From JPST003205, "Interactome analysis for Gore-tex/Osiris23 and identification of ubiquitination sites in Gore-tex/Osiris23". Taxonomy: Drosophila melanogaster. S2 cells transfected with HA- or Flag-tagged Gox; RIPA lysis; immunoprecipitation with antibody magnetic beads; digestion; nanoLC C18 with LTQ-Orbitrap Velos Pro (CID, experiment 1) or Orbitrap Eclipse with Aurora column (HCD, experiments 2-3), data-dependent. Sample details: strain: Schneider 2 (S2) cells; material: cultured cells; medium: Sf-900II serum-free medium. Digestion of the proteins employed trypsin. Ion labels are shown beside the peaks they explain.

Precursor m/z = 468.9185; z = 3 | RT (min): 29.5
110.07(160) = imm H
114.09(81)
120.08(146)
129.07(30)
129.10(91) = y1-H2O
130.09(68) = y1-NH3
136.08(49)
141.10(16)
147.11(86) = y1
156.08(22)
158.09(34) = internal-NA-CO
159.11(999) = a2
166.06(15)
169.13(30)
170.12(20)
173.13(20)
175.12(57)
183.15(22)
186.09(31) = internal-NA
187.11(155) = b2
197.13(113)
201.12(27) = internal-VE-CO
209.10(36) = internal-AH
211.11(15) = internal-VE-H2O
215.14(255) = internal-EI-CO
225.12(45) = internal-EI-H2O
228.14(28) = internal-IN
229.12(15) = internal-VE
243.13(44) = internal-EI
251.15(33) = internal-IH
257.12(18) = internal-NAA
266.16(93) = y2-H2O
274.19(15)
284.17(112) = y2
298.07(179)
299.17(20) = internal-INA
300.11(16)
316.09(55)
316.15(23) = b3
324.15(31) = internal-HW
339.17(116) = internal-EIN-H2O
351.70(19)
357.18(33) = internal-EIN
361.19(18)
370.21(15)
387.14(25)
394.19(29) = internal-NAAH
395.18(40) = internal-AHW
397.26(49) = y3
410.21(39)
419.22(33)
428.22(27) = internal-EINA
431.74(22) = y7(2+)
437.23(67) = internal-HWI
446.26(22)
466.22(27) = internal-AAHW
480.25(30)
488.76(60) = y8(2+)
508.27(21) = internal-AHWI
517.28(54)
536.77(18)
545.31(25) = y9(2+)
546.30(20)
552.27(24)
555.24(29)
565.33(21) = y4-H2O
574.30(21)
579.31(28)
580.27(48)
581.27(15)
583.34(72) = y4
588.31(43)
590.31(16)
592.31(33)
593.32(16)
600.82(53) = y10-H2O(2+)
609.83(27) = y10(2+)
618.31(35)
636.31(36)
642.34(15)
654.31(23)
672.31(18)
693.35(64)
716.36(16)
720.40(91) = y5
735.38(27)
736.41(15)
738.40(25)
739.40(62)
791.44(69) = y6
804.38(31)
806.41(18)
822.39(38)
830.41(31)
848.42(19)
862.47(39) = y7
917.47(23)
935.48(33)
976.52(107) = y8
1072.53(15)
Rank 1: SVEINAAHWIHK (99%)
Mods: none; Formula: C64H97N19O17; Calculated mass: 1403.7310 Da; Precursor mass error: +1.9 ppm; Matched intensity: 63%; Bonds covered: 10 of 11; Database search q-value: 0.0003; Protein match: Drosophila dodeca-satellite protein 1 (Dp1, Q9U982); Protein's organism: Drosophila melanogaster; Measured neutral mass: 1403.734 Da